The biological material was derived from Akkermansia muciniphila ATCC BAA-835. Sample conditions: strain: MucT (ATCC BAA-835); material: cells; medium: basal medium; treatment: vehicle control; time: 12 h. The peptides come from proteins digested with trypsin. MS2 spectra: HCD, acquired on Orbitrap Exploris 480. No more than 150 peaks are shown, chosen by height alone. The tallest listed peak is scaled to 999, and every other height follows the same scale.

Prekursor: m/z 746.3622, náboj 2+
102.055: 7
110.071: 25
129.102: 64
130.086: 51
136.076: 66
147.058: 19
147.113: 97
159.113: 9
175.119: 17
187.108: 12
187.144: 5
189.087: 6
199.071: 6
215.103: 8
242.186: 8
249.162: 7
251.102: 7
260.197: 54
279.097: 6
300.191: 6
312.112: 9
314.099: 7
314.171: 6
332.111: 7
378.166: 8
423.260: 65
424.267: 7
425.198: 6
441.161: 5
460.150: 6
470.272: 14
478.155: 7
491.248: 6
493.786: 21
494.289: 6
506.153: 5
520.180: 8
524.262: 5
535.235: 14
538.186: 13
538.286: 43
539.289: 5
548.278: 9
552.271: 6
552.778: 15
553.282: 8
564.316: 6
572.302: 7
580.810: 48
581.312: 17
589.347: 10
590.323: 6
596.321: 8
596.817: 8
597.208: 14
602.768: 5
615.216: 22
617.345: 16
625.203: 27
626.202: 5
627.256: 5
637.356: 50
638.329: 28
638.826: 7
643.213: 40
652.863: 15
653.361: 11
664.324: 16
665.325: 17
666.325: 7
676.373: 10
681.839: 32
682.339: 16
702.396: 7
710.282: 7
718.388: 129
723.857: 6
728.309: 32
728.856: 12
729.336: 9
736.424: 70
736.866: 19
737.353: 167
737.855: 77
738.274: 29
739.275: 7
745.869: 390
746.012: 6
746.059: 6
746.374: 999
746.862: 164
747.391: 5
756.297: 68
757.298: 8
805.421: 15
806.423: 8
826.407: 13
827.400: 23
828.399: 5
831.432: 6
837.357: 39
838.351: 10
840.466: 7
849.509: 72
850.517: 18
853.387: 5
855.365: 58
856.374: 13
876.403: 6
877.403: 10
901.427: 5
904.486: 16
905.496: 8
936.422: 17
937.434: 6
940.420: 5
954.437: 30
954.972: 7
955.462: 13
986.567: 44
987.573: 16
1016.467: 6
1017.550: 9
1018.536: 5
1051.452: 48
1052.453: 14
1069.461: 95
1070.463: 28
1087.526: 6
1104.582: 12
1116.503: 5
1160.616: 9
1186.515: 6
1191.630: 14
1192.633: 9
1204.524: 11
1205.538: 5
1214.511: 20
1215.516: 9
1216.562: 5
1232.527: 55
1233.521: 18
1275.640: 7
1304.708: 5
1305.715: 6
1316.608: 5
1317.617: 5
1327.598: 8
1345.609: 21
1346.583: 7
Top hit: ESDC[Propionamide]HLVVDYLK
Chance of being right: 0.90
Other candidates: nothing close
PTMs: propionamide on C4 | Formula: C65H102N16O22S | Theoretical neutral mass: 1490.7075 Da | Error: +1.6 ppm | Intensity explained: 45% | Cleavages seen: 11 of 11 | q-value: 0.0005 | Protein match: Aminoglycoside phosphotransferase domain-containing protein (Amuc_0030, B2UL88) | Protein positions: 195-206 | Organism: Akkermansia muciniphila | Precursor neutral mass: 1490.710 Da | Order not fixed by the main ion series: none
Fragment matches: p-H2O++ = 737.353, y1+ = 147.113, b9+ = 1069.461, p-H2O++ iso1 = 737.855, y7+ = 849.509, y6+ = 736.424, b6+ = 756.297, imm(Y) = 136.076, y3+ = 423.260, y1-H2O+ = 129.102, b7+ = 855.365, b10+ = 1232.527, y2+ = 260.197, y1-NH3+ = 130.086, y5+ = 637.356, b9-H2O+ = 1051.452, y9++ = 580.810, y8+ = 986.567, y4+ = 538.286, b5+ = 643.213, b7-H2O+ = 837.357, y11++ = 681.839, b8+ = 954.437, y10++ = 638.329, b9+ iso1 = 1070.463, b5-H2O+ = 625.203, imm(H) = 110.071, a5+ = 615.216, y8++ = 493.786, b11+ = 1345.609, b10-H2O+ = 1214.511, b10+ iso1 = 1233.521, y7+ iso1 = 850.517, y9++ iso1 = 581.312, b8-H2O+ = 936.422, y8+ iso1 = 987.573, y11++ iso1 = 682.339, b9++ = 535.235, b9-H2O+ iso1 = 1052.453, b7+ iso1 = 856.374, int(VD-CO) = 187.108, a10+ = 1204.524, y9+ = 1160.616, b10-H2O+ iso1 = 1215.516, int(C[Propionamide]H) = 312.112, b6+ iso1 = 757.298, int(VD) = 215.103, b11-H2O+ = 1327.598, y2-H2O+ = 242.186, int(VDY) = 378.166, int(DY-CO) = 251.102, y10+ = 1275.640, y3+ iso1 = 424.267, y9-NH3++ = 572.302, b3+ = 332.111, y10++ iso1 = 638.826, a1+ = 102.055, b3-H2O+ = 314.099, int(VVD) = 314.171, int(VDYL) = 491.248, a2+ = 189.087, y8++ iso1 = 494.289, int(DY) = 279.097, int(C[Propionamide]HL) = 425.198, b2-H2O+ = 199.071, int(C[Propionamide]HLV) = 524.262, a11+ = 1317.617, b4+ = 506.153, a10+ iso1 = 1205.538, b5-H2O+ iso1 = 626.202, y4+ iso1 = 539.289